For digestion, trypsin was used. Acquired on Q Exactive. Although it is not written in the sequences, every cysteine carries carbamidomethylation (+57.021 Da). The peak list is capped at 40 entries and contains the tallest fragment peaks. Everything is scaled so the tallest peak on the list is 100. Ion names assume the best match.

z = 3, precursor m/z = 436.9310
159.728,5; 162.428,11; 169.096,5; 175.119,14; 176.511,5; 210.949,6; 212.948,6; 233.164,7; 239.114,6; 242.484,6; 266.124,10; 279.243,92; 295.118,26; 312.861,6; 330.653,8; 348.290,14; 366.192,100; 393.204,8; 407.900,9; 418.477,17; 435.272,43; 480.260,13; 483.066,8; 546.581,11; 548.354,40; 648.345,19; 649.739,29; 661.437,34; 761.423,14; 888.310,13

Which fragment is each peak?
175.119 → y1+
435.272 → y3+
548.354 → y4+
661.437 → y5+
480.260 → b4+
648.345 → b6+
761.423 → b7+

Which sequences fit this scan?
1. LTHQPALLFLR 99%

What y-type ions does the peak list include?
y1, y3, y4 and y5.

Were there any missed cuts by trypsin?
Missed sites: 0.